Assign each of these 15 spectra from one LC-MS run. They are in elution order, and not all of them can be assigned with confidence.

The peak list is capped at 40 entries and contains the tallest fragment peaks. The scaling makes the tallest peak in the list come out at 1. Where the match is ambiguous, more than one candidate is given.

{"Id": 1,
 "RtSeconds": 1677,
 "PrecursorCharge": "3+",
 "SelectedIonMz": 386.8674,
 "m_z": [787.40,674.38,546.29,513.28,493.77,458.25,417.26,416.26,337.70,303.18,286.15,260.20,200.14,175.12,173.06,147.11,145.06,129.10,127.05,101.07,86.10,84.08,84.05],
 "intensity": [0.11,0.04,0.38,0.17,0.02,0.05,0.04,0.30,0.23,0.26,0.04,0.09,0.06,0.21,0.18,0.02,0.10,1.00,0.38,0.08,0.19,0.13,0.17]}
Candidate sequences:
1. GDAKNEQLQR - 99%
Modifications: none
Theoretical neutral mass: 1157.5789 Da
Mass error: +1.3 ppm
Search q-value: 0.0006
Species: Pseudomonas putida
Measured neutral mass: 1157.580 Da
Residues whose order the peaks leave open: G1-D2, N5-Q7
Fragment assignments:
imm(E-H2O): 84.05
imm(K-NH3): 84.08
imm(L/I): 86.10
imm(Q): 101.07
a_2: 145.06
b_2: 173.06
y_1: 175.12
y_2-NH3: 286.15
y_2: 303.18
y_3: 416.26
y_7(2+): 458.25
y_8(2+): 493.77
y_6: 787.40

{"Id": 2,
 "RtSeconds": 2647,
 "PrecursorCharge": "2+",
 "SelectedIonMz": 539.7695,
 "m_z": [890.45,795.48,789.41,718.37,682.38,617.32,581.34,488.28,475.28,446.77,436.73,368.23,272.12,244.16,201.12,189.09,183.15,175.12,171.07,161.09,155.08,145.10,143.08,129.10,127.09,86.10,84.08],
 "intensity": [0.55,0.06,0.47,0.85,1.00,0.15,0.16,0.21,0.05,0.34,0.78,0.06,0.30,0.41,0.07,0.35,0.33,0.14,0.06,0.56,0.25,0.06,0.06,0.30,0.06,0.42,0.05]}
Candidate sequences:
1. TSTATEEIAR - 90%
Modifications: none
Theoretical neutral mass: 1077.5302 Da
Mass error: -5.3 ppm
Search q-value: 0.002
Species: Pseudomonas putida
Measured neutral mass: 1077.524 Da
Residues whose order the peaks leave open: T1-S2, E7-A9
Fragment assignments:
imm(L/I): 86.10
a_2: 161.09
b_2-H2O: 171.07
y_1: 175.12
b_2: 189.09
b_3-H2O: 272.12
y_8-H2O(2+): 436.73
y_4: 488.28
y_5: 617.32
y_6: 718.37
y_7: 789.41
y_8: 890.45

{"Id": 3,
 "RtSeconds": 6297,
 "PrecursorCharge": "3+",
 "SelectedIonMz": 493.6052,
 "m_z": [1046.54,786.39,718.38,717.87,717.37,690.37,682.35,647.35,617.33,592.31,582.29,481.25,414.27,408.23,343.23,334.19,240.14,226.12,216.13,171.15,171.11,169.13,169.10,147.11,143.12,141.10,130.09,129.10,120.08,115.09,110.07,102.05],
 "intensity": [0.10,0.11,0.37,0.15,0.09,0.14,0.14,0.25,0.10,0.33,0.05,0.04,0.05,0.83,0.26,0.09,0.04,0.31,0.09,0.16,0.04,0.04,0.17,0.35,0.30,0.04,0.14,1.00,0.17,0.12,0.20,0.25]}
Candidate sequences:
1. VPVHFINEEAPVK - 99%
Modifications: none
Theoretical neutral mass: 1477.7929 Da
Mass error: +0.6 ppm
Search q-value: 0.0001
Species: Pseudomonas putida
Measured neutral mass: 1477.794 Da
Residues whose order the peaks leave open: P2-V3, F5-I6, N7-E9
Fragment assignments:
imm(E): 102.05
imm(H): 110.07
imm(F): 120.08
y_1-H2O: 129.10
y_1-NH3: 130.09
y_1: 147.11
a_2: 169.13
internal PVH: 334.19
y_3: 343.23
y_4: 414.27
internal PVHF: 481.25
y_10(2+): 592.31
b_11(2+): 617.33
y_12(2+): 690.37
y_7: 786.39
y_9: 1046.54

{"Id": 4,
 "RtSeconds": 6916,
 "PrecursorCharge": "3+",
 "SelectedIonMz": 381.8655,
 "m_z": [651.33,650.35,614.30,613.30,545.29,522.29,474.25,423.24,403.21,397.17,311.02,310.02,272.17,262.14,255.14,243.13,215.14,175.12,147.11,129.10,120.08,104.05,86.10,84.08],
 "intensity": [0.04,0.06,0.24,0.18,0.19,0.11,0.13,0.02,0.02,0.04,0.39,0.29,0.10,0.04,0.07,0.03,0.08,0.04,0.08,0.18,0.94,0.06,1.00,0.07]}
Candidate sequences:
1. EAVDAIAAMPR - 99%
Modifications: none
Theoretical neutral mass: 1142.5754 Da
Mass error: -0.6 ppm
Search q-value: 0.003
Species: Pseudomonas putida
Measured neutral mass: 1142.575 Da
Residues whose order the peaks leave open: E1-I6
Fragment assignments:
imm(L/I): 86.10
imm(M): 104.05
y_1: 175.12
y_2-NH3: 255.14
y_2: 272.17
b_4-H2O: 397.17
y_3: 403.21
y_4: 474.25
y_5: 545.29

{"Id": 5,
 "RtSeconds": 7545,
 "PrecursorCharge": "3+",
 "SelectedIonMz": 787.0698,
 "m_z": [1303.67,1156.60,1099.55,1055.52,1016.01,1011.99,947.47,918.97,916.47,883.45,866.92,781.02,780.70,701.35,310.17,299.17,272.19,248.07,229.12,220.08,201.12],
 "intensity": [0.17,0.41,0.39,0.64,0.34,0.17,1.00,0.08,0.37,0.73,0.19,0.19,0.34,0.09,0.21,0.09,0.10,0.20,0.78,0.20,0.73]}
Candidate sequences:
1. EVVAQVEQTAFGPAQNEKGEVK as its M+1 isotope - 90%
Modifications: none
Theoretical neutral mass: 2357.1863 Da
Measured neutral mass: 2358.188 Da (M+1 peak)
Residues whose order the peaks leave open: E1-V2, A4-Q5, E7-Q8, T9-A10, G12-K22
Fragment assignments:
a_2: 201.12
b_2: 229.12
internal VAQ: 299.17
b_3-H2O: 310.17
y_16(2+): 866.92
b_8: 883.45
y_17(2+): 916.47
y_19(2+): 1016.01
b_10: 1055.52
y_11: 1156.60
y_12: 1303.67

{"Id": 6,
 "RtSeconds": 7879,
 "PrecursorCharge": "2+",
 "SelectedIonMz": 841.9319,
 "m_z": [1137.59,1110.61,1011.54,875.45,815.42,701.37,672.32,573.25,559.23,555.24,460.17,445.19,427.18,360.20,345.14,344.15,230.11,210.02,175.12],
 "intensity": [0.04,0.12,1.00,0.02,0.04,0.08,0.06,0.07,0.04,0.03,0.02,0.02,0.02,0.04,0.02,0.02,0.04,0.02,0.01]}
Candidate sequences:
1. LDDTQVPVNPMIGQR - 99%
Modifications: none
Theoretical neutral mass: 1681.8458 Da
Mass error: +2.1 ppm
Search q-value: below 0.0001
Species: Pseudomonas putida
Measured neutral mass: 1681.849 Da
Residues whose order the peaks leave open: L1-D3, P7-V8, P10-I12, G13-Q14
Fragment assignments:
y_1: 175.12
internal TQ: 230.11
b_3: 344.15
internal DTQ: 345.14
y_3: 360.20
b_4-H2O: 427.18
b_4: 445.19
internal DDTQ: 460.17
b_5-H2O: 555.24
b_5: 573.25
b_6: 672.32
y_6: 701.37
y_7: 815.42
y_9: 1011.54
y_10: 1110.61

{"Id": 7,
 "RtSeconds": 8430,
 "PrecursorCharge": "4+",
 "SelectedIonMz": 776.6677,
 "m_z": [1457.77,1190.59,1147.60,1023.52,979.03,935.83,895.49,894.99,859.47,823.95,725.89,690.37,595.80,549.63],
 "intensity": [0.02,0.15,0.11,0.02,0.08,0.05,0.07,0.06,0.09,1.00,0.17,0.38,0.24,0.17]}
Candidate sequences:
1. SLVSLFAGKDEPAAAPVAPAAEKPAAERSPR - 60%
Measured neutral mass: 3102.642 Da
Fragment assignments:
y_16(3+): 549.63
y_13(2+): 690.37
y_14(2+): 725.89
y_16(2+): 823.95
y_17(2+): 859.47
y_18(2+): 894.99
y_18(2+) isotope: 895.49
y_20(2+): 979.03
b_11: 1147.60
b_15: 1457.77

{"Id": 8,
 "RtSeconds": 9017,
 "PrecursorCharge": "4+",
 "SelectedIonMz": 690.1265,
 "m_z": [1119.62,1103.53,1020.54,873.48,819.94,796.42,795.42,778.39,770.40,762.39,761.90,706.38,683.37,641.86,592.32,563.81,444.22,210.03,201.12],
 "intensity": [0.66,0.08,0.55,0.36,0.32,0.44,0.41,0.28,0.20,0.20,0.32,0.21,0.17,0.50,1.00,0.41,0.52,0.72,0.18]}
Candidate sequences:
1. TGVVLGHEGIGVVQEVGPGVTSLKPGDR - 90%
Modifications: none
Theoretical neutral mass: 2756.4821 Da
Mass error: -1.9 ppm
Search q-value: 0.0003
Species: Pseudomonas putida
Measured neutral mass: 2756.477 Da
Residues whose order the peaks leave open: T1-G11, P18-V20, T21-K24, P25-R28
Fragment assignments:
internal VT: 201.12
y_4: 444.22
y_11(2+): 563.81
y_12(2+): 592.32
y_13(2+): 641.86
y_14(2+): 706.38
y_15-NH3(2+): 761.90
y_15(2+): 770.40
y_16(2+): 819.94
y_8: 873.48
b_11: 1020.54
b_12: 1119.62

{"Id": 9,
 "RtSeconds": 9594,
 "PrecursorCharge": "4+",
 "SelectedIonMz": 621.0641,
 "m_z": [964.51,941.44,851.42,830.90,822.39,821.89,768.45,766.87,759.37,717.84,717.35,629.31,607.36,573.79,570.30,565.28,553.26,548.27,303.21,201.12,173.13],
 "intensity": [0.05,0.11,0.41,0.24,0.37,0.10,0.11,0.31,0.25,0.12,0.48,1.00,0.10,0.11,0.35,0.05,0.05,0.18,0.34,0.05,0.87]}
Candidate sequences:
1. RLDANFFQHQPYLDEFNKAK - 90%
Modifications: none
Theoretical neutral mass: 2480.2237 Da
Mass error: +1.4 ppm
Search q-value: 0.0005
Species: Pseudomonas putida
Measured neutral mass: 2480.227 Da
Residues whose order the peaks leave open: R1-N5, F6-H9, P11-Y12, D14-E15, F16-K20
Fragment assignments:
y_2-NH3: 201.12
b_9(2+): 565.28
b_5: 570.30
y_5: 607.36
b_10(2+): 629.31
b_12(2+): 759.37
y_7: 851.42
y_8: 964.51

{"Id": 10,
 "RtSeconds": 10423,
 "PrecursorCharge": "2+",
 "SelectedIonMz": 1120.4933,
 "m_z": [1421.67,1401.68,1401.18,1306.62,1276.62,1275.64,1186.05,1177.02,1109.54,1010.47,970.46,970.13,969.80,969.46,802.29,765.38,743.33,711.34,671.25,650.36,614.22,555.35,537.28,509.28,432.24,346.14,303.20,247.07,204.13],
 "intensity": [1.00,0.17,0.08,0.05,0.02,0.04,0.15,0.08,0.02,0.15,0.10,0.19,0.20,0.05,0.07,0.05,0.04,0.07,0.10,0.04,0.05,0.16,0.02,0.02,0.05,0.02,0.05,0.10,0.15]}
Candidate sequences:
1. DMVNNGGMPSQVNMDAFEVGK - 99%
Modifications: none
Theoretical neutral mass: 2238.9708 Da
Mass error: +0.6 ppm
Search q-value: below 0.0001
Species: Pseudomonas putida
Measured neutral mass: 2238.972 Da
Residues whose order the peaks leave open: D1-M2, N4-M8, P9-Q11, N13-M14, A16-F17, G20-K21
Fragment assignments:
y_2: 204.13
b_2: 247.07
y_3: 303.20
b_3: 346.14
y_4: 432.24
b_6-NH3: 614.22
y_6: 650.36
b_7-NH3: 671.25
y_13(2+): 711.34
y_7: 765.38
b_8-NH3: 802.29
y_9: 1010.47
y_10: 1109.54
y_12-H2O: 1306.62
y_13: 1421.67

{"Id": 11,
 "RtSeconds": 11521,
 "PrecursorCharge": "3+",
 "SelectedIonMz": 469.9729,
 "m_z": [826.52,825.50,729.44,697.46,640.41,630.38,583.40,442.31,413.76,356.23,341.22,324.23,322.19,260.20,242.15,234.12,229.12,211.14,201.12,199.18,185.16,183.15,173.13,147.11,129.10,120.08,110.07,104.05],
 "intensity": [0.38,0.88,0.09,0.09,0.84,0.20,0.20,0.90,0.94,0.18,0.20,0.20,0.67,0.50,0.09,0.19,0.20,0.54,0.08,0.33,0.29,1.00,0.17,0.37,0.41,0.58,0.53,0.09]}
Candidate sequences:
1. RLSLLGANLPLLK - 99%
Modifications: none
Theoretical neutral mass: 1406.8973 Da
Mass error: -0.3 ppm
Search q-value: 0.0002
Species: Pseudomonas putida
Measured neutral mass: 1406.897 Da
Residues whose order the peaks leave open: R1-G6, N8-L11
Fragment assignments:
y_1-H2O: 129.10
y_1: 147.11
internal LGA: 242.15
y_2: 260.20
internal LPL: 324.23
b_7(2+): 356.23
b_6: 640.41
y_6: 697.46

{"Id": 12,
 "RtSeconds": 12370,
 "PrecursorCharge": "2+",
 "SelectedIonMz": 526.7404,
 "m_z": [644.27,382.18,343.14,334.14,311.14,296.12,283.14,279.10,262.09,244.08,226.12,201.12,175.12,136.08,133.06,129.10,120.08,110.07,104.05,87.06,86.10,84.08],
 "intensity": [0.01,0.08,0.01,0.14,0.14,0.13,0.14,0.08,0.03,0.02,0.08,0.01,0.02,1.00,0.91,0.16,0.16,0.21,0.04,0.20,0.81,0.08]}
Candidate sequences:
1. YFAFDIYN - 99%
Modifications: none
Theoretical neutral mass: 1051.4651 Da
Mass error: +1.1 ppm
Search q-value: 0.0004
Species: Pseudomonas putida
Measured neutral mass: 1051.466 Da
Residues whose order the peaks leave open: Y1-F2, F4-D5
Fragment assignments:
imm(L/I): 86.10
imm(N): 87.06
imm(F): 120.08
y_1: 133.06
imm(Y): 136.08
y_2-NH3: 279.10
a_2: 283.14
y_2: 296.12
b_2: 311.14
internal AFD: 334.14
b_3: 382.18
b_5: 644.27

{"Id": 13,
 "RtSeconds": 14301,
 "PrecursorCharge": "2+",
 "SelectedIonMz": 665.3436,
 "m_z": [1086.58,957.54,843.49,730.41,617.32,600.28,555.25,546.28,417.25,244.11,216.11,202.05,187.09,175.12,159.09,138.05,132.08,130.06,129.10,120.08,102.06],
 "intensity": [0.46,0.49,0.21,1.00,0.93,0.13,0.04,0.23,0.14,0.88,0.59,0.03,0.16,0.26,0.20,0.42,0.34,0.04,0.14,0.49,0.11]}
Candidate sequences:
1. GWENLLAELER - 99%
Modifications: none
Theoretical neutral mass: 1328.6725 Da
Mass error: +0.1 ppm
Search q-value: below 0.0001
Species: Pseudomonas putida
Measured neutral mass: 1328.673 Da
Residues whose order the peaks leave open: G1-W2, L9-E10
Fragment assignments:
imm(E): 102.06
imm(W): 159.09
y_1: 175.12
a_2: 216.11
b_2: 244.11
y_3: 417.25
y_4: 546.28
b_5: 600.28
y_5: 617.32
y_6: 730.41
y_7: 843.49
y_8: 957.54
y_9: 1086.58

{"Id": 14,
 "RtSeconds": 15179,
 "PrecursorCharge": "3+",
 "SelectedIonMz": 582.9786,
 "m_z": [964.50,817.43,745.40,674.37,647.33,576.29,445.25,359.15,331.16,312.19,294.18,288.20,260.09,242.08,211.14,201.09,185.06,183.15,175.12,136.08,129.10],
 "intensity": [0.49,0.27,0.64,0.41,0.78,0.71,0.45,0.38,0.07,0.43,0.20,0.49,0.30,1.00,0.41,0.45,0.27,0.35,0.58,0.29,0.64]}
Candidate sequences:
1. DSGVPLTIFAVAMAAQR - 99%
Modifications: none
Theoretical neutral mass: 1745.9134 Da
Mass error: +0.3 ppm
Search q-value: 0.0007
Species: Pseudomonas putida
Measured neutral mass: 1745.914 Da
Residues whose order the peaks leave open: D1-G3, P5-I8, A10-V11, A14-Q16
Fragment assignments:
y_1: 175.12
internal PL-CO: 183.15
b_2-H2O: 185.06
internal PL: 211.14
b_3-H2O: 242.08
b_3: 260.09
internal PLT-H2O: 294.18
internal PLT: 312.19
a_4: 331.16
b_4: 359.15
y_4: 445.25
y_5: 576.29
y_6: 647.33
y_8: 817.43
y_9: 964.50

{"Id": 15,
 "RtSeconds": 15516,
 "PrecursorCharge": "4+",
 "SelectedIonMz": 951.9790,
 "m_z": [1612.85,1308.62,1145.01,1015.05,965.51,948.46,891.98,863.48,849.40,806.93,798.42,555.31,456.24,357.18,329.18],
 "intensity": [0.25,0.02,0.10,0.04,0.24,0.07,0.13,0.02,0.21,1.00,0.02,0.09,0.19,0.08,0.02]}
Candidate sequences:
1. AADVVVQC[+57.0215]LENEGVEYVFGIPGEENLDLLESLRK - 60%
Measured neutral mass: 3803.887 Da
Fragment assignments:
a_4: 329.18
b_4: 357.18
b_5: 456.24
b_6: 555.31
y_14-NH3(2+): 798.42
y_14(2+): 806.93
y_15(2+): 863.48
y_16(2+): 891.98
y_17(2+): 965.51
y_18(2+): 1015.05
y_14: 1612.85

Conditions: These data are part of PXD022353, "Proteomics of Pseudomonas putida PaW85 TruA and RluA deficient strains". Species: Pseudomonas putida KT2440. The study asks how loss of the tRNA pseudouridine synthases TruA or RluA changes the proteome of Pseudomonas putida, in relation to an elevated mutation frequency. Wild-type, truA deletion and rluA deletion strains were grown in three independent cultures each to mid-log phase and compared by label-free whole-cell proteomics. Experimental condition: strain: PaW85 (KT2440 isogenic); material: whole cells; genotype: wild type; medium: M9 glucose + casamino acids; time: mid-log phase. Protein digestion was performed with trypsin. The experiment used LTQ Orbitrap XL as its mass spectrometer.